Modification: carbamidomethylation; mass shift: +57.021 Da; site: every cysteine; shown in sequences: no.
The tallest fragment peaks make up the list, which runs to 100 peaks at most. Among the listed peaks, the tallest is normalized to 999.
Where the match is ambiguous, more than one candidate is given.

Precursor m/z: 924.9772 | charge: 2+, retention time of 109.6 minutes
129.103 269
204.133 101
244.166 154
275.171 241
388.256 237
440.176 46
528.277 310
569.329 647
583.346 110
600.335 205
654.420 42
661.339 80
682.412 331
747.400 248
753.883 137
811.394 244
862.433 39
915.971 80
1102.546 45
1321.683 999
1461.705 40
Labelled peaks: 204.13 = y2, 275.17 = y3, 388.26 = y4, 600.34 = y6, 747.40 = y7, 862.43 = y8, 1321.68 = y12, 661.34 = y12^2, 753.88 = y14^2, 811.39 = y15^2, 528.28 = b5, 1102.55 = b10, 1461.71 = b13, 129.10 = y1-H2O, 915.97 = precursor-H2O^2
Best hit: VKDGQPAYKDFPDLAGK 99%
Mods: none; Chemical formula: C84H129N21O26; Precursor mass error: -1.0 ppm; Backbone bonds with an ion: 9 of 16; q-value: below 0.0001; Protein match: Glutamate / aspartate ABC transporter-periplasmic binding protein (gltI, Q88NY2); Measured neutral mass: 1847.940 Da

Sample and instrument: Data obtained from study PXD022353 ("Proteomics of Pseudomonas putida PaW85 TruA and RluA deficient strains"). The sample material stems from Pseudomonas putida KT2440. Sample conditions: strain: PaW85 (KT2440 isogenic); material: whole cells; genotype: rluA deletion; medium: M9 glucose + casamino acids; time: mid-log phase. Proteins were proteolysed with trypsin. MS used: LTQ Orbitrap XL.